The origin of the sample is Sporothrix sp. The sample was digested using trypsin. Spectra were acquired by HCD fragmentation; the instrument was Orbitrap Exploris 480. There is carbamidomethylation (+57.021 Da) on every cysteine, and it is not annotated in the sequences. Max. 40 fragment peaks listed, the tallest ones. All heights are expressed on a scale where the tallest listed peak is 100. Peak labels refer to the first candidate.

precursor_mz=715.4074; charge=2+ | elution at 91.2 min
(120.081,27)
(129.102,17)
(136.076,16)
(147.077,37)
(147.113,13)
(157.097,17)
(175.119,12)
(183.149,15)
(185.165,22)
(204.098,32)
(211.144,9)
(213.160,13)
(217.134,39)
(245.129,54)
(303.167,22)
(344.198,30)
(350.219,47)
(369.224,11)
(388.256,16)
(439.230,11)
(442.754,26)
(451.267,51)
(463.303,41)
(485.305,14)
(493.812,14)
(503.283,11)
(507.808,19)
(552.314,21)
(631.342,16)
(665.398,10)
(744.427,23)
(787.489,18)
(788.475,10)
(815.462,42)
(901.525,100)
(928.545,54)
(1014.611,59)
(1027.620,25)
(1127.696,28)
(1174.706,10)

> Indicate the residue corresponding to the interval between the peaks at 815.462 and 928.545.
The two peaks differ by 113.083; this matches leucine or isoleucine (L/I), residue mass 113.084.

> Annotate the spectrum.
120.081 = imm F, 129.102 = y1-H2O, 147.113 = y1, 344.198 = PFV internal, 388.256 = y4, 503.283 = y5, 631.342 = y6, 744.427 = y7, 815.462 = y8, 928.545 = y9, 1027.620 = y10

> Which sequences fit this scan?
ASPFVLAIQDAGIK
Match probability: 99%